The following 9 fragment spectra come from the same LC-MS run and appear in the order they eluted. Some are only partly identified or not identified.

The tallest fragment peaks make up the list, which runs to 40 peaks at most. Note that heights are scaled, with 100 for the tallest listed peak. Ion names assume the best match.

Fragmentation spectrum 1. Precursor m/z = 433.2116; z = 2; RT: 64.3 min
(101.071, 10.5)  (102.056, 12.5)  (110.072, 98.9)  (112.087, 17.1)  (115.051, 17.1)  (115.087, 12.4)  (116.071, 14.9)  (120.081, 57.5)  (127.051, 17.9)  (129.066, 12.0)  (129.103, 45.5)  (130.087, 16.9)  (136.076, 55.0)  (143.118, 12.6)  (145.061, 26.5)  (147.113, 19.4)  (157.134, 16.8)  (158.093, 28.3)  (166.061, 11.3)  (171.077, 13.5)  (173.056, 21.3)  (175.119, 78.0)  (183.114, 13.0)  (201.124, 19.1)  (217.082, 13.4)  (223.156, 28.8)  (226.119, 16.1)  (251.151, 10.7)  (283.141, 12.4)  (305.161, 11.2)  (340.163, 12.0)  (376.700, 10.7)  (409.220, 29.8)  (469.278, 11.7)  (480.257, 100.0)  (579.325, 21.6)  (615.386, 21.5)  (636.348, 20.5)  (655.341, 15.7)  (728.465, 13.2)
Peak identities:
mz,ion
480.257,y4
175.119,y1
120.081,immonium F
409.220,y3
158.093,y1-NH3
579.325,y5
636.348,y6
115.051,b2
112.087,immonium R-NH3
305.161,y2-NH3
Interpretation: GGN(deam)GVASFR (prob. 98%)
Modified residues: deamidation on N3 | Precursor mass error: -0.4 ppm | Species: Bordetella bronchiseptica | Neutral mass: 864.409 Da

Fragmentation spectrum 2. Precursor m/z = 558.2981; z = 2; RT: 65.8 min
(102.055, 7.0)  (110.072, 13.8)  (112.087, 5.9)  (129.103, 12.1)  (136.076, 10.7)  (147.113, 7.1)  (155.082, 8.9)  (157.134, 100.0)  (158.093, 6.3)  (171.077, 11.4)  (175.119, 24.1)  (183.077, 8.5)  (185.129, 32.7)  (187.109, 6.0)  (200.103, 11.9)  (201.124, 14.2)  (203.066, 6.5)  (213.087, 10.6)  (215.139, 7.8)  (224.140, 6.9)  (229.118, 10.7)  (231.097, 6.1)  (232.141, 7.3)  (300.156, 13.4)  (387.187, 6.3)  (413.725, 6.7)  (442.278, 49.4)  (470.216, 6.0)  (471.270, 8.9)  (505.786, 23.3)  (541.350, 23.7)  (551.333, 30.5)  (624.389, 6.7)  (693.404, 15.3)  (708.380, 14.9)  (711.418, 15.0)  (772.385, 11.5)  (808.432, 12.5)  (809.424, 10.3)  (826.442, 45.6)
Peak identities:
mz,ion
175.119,y1
201.124,a2
772.385,y6
229.118,b2
102.055,immonium E
158.093,y1-NH3
112.087,immonium R-NH3
Interpretation: DLIENPEKR isolated at M+2 (prob. 35%); something unlisted (prob. 65%)
Neutral mass: 1114.582 Da (M+2 peak)

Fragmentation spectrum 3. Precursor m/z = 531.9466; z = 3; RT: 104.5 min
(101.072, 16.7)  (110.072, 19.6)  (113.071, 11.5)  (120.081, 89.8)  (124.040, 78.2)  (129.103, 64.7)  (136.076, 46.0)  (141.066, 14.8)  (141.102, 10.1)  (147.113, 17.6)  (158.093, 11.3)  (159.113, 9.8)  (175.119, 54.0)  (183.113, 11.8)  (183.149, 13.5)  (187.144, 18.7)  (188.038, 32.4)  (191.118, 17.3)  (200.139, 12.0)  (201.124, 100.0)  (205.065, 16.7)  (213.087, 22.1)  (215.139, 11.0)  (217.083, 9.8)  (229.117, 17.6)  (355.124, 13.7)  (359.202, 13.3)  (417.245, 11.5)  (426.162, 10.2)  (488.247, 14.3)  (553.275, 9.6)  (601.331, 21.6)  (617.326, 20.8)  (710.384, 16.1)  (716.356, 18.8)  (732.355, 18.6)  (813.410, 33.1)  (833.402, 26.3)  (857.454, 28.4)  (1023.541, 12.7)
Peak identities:
mz,ion
175.119,y1
813.410,y7
601.331,y5
716.356,y6
101.072,a1
488.247,y4
355.124,b4-NH3
359.202,y3
1023.541,y9
158.093,y1-NH3
426.162,b5-NH3
553.275,b6-H2O
Interpretation: QN(deam)GAAKPLPDLESPR (prob. 90%)
Modified residues: deamidation on N2 | Precursor mass error: +1.3 ppm | Species: Bordetella bronchiseptica | Neutral mass: 1592.818 Da

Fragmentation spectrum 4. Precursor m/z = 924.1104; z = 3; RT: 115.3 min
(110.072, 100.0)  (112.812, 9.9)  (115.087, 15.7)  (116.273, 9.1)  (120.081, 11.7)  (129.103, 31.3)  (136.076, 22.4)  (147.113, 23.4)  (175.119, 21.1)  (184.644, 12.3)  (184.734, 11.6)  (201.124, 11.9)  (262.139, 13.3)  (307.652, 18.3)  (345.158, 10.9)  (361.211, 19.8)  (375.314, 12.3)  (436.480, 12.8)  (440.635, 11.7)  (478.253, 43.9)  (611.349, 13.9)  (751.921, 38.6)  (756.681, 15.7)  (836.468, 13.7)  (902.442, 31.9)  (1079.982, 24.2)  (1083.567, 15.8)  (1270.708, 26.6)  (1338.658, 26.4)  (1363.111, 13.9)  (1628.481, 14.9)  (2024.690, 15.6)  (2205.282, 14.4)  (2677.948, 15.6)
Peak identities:
mz,ion
110.072,immonium H
478.253,b8++
129.103,y1-H2O
147.113,y1
361.211,y3
307.652,b5++
611.349,y5
836.468,y7
262.139,y2
Interpretation: RRGEDIIDMSM(ox)GNPDGATPQHIVDK isolated at M+2 (prob. 50%); RRGEDIIDM(ox)SMGNPDGATPQHIVDK isolated at M+2 (prob. 40%); something unlisted (prob. 10%)
Same sequence; the site is what is uncertain.
Species: Bordetella bronchiseptica | Neutral mass: 2769.309 Da (M+2 peak)

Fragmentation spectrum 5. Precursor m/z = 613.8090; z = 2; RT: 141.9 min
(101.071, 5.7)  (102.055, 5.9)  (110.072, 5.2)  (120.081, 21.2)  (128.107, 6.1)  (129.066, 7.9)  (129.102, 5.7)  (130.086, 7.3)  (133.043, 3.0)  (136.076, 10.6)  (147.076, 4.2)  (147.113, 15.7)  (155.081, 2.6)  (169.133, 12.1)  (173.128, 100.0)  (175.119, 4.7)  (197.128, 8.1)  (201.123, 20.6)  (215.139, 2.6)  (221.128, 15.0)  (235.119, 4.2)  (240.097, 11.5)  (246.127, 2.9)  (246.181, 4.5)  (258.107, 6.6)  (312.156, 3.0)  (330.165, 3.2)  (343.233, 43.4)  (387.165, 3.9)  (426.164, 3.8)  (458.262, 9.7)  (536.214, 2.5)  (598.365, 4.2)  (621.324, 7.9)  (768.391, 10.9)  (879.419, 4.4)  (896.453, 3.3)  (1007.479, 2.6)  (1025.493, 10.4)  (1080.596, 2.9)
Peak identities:
mz,ion
173.128,a2
343.233,y3
120.081,immonium F
201.123,b2
147.113,y1
169.133,internal PV-CO
240.097,internal EQ-H2O
768.391,y6
136.076,immonium Y
1025.493,y8
458.262,y4
197.128,internal PV
621.324,y5
130.086,y1-NH3
258.107,internal EQ
102.055,immonium E
101.071,immonium Q
129.102,y1-H2O
246.181,y2
879.419,y7-NH3
426.164,internal FYD
896.453,y7
330.165,b3
312.156,b3-H2O
1007.479,y8-H2O
Interpretation: SIEQFYDPVK isolated at M+1 (prob. 99%)
Modified residues: none | Species: Bordetella bronchiseptica | Neutral mass: 1225.603 Da (M+1 peak)

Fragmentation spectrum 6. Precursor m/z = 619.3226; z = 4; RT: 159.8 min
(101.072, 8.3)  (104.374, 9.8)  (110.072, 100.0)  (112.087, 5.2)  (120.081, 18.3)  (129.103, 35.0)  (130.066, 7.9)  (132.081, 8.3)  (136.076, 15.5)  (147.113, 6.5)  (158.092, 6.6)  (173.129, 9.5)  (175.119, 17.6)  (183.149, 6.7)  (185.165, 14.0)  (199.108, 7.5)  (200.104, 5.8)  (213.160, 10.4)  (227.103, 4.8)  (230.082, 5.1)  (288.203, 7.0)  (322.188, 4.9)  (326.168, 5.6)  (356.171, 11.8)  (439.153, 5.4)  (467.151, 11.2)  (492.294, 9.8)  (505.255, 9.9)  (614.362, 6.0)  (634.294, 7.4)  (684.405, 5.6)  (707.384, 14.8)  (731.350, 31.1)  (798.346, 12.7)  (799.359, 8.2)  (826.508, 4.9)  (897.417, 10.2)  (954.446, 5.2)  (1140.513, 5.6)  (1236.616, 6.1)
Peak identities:
mz,ion
110.072,immonium H
120.081,immonium F
175.119,y1
707.384,y7
185.165,internal VI-CO
798.346,b8
356.171,b3
213.160,internal VI
897.417,b9
492.294,y4
101.072,immonium Q
158.092,y1-NH3
1236.616,y12
200.104,internal AQ
326.168,internal PLD
112.087,immonium R-NH3
322.188,y2
Interpretation: AFHAAQGDVIVKPLDGM(ox)GGTGIFR isolated at M+1 (prob. 90%)
Modified residues: oxidation on M17 | Species: Bordetella bronchiseptica | Neutral mass: 2473.261 Da (M+1 peak)

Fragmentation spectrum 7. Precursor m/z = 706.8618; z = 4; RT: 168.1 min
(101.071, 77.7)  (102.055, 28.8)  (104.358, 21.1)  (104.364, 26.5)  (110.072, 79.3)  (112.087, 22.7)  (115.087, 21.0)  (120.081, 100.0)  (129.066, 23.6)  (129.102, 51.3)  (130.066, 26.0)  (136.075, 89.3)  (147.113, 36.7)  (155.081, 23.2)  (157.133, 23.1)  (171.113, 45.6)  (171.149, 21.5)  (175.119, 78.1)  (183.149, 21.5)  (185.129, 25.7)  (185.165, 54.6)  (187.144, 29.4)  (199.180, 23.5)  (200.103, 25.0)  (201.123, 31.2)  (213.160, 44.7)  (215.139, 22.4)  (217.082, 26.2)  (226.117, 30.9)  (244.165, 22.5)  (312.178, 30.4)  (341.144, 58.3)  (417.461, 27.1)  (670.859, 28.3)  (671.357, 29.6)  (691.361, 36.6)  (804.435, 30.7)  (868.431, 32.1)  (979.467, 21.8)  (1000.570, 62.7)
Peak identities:
mz,ion
120.081,immonium F
110.072,immonium H
175.119,y1
101.071,a1
1000.570,y8
341.144,internal PQD
691.361,y5
868.431,b8
312.178,y2
671.357,y11++ iso1
102.055,immonium E
670.859,y11++
200.103,b2
112.087,immonium R-NH3
979.467,b9-NH3
Interpretation: QALEHAFAQLSDTAPQDPVLHIEHR isolated at M+1 (prob. 90%)
Modified residues: none | Species: Bordetella bronchiseptica | Neutral mass: 2823.418 Da (M+1 peak)

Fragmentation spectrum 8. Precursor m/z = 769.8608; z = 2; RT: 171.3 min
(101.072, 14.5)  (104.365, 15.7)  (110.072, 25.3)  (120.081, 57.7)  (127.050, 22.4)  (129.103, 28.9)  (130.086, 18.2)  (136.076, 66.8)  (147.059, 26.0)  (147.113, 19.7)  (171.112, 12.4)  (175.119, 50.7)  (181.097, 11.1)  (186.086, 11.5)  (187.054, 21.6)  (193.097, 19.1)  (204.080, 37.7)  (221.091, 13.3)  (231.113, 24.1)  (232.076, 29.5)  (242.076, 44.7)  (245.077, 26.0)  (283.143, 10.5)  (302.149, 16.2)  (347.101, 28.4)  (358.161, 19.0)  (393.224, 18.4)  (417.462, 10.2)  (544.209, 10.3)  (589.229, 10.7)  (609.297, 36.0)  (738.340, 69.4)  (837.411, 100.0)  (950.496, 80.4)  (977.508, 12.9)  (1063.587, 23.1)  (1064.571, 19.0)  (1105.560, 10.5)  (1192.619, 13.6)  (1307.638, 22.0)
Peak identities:
mz,ion
837.411,y7
950.496,y8
738.340,y6
120.081,immonium F
175.119,y1
204.080,a2
609.297,y5
232.076,b2
347.101,b3
245.077,internal DE
1063.587,y9
1307.638,y11
358.161,internal DEL
393.224,y3
1192.619,y10
589.229,b5
Interpretation: GC(pam)DELLVESEFAR (prob. 75%); something unlisted (prob. 25%)
Neutral mass: 1537.707 Da

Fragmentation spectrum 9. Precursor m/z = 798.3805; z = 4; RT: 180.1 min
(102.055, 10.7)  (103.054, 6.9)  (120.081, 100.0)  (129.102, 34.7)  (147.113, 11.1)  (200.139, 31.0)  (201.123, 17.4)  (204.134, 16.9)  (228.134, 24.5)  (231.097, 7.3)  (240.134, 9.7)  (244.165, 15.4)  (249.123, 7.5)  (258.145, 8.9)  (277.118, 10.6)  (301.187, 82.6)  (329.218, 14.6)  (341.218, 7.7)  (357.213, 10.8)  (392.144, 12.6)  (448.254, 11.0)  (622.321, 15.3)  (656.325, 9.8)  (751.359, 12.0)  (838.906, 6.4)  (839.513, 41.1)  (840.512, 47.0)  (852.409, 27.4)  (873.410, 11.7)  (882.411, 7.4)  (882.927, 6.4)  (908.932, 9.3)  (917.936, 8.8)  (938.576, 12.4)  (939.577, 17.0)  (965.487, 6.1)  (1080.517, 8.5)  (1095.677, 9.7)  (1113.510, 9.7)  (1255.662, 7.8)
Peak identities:
mz,ion
120.081,immonium F
301.187,y3
129.102,y1-H2O
852.409,y8
201.123,b2
204.134,y2
622.321,y6
329.218,a4
392.144,internal FED
751.359,y7
873.410,b17-H2O++
147.113,y1
448.254,y4
357.213,b4
102.055,immonium E
277.118,internal FE
1113.510,b21++
240.134,b3-H2O
908.932,b18-H2O++
258.145,b3
917.936,b18++
1080.517,y10
249.123,internal FE-CO
882.411,b17++
231.097,internal TE
838.906,b16++
965.487,y9
Interpretation: VTGVKPGFN(-nh3)QHEENGVSAFEDITESSFPGK (prob. 35%); VTGVKPGFNQHEEN(-nh3)GVSAFEDITESSFPGK (prob. 35%); something unlisted (prob. 30%)
Same sequence; the site is what is uncertain.
Neutral mass: 3189.493 Da

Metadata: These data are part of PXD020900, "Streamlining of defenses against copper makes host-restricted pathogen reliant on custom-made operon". The biological source of the sample is Bordetella bronchiseptica. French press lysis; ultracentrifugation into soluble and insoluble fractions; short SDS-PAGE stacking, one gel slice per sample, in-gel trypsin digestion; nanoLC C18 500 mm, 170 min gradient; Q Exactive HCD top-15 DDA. Experimental condition: material: cells; medium: Stainer-Scholte medium. The enzyme used for digestion was trypsin. Tandem mass spectra were obtained on Q Exactive.